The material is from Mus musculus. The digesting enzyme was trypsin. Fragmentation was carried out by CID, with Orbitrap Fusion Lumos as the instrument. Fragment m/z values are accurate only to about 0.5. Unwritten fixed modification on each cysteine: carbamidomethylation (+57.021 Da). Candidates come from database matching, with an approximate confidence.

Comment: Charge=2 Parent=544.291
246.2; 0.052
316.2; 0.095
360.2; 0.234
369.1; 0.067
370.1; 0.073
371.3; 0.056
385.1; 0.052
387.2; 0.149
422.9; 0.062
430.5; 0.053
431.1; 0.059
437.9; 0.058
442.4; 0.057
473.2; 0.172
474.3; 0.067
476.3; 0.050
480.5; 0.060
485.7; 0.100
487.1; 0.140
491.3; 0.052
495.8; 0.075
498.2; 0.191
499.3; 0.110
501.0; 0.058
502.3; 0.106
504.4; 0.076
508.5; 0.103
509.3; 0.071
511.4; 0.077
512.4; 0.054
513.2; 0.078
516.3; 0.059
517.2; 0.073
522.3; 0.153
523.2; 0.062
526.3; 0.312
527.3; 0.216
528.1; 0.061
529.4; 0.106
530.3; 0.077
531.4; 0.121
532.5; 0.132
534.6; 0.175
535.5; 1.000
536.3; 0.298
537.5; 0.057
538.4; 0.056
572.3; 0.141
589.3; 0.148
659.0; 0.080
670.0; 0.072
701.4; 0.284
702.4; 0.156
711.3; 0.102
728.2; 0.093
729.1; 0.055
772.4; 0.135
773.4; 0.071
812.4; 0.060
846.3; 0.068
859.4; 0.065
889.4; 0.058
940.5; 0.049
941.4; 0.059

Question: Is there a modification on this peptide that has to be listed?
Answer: No, there is none to report.

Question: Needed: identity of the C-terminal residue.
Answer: Lysine (K)

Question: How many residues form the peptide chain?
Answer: The peptide has 11 residues.

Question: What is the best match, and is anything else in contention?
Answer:
1. GGNSAEVLNVK (prob. 0.99)

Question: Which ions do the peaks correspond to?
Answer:
246.2  y2
360.2  y3
473.2  y4
572.3  y5
701.4  y6
772.4  y7
859.4  y8
316.2  b4
387.2  b5
516.3  b6
728.2  b8
941.4  b10
369.1  b5-18
370.1  b5-17
498.2  b6-18
711.3  b8-17
535.5  parent-18^2+
474.3  y4 isotope
702.4  y6 isotope
729.1  b8 isotope
773.4  y7 isotope

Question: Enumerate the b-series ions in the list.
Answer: b4, b5, b6, b8 and b10.

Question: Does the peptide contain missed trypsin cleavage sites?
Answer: No, none.